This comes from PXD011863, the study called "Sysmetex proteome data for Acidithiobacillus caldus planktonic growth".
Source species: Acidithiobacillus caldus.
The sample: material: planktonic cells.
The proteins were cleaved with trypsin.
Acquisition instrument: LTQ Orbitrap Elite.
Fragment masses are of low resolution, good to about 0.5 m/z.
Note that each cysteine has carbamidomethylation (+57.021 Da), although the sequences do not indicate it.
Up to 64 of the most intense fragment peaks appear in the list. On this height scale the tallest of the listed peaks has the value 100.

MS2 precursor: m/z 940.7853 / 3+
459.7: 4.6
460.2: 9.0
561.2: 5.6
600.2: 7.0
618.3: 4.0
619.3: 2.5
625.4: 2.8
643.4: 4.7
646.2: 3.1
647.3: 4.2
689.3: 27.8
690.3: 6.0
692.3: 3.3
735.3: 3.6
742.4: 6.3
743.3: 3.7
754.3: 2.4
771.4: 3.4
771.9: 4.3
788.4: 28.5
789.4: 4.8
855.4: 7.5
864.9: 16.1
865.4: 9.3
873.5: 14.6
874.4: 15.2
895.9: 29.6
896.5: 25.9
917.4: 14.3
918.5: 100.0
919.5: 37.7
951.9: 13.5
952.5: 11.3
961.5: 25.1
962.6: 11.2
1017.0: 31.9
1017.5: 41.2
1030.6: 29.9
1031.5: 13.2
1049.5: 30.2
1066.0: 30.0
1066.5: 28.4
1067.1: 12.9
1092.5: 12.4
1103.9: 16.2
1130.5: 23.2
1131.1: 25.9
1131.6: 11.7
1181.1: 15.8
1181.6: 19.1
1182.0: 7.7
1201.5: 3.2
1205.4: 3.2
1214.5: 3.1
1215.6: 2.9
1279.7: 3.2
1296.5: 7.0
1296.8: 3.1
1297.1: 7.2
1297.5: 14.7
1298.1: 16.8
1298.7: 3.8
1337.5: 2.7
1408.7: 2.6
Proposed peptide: [+43.0058]-TTDVTGAVELPEGVEMVMPGDNIQFK
Conf.: 40%
Competing matches: nothing close
Annotation: 918.5: y_8+ | 1049.5: y_9+ | 1279.7: y_11+ | 1408.7: y_12+ | 754.3: y_13++ | 895.9: y_16++ | 1017.5: y_18++ | 1066.5: y_19++ | 1130.5: y_21++ | 1181.1: y_22++ | 460.2: b_4+ | 561.2: b_5+ | 618.3: b_6+ | 689.3: b_7+ | 788.4: b_8+ | 917.4: b_9+ | 1030.6: b_10+ | 951.9: b_18++ | 600.2: b_6-H2O+ | 690.3: b_7+ isotope | 789.4: b_8+ isotope | 919.5: y_8+ isotope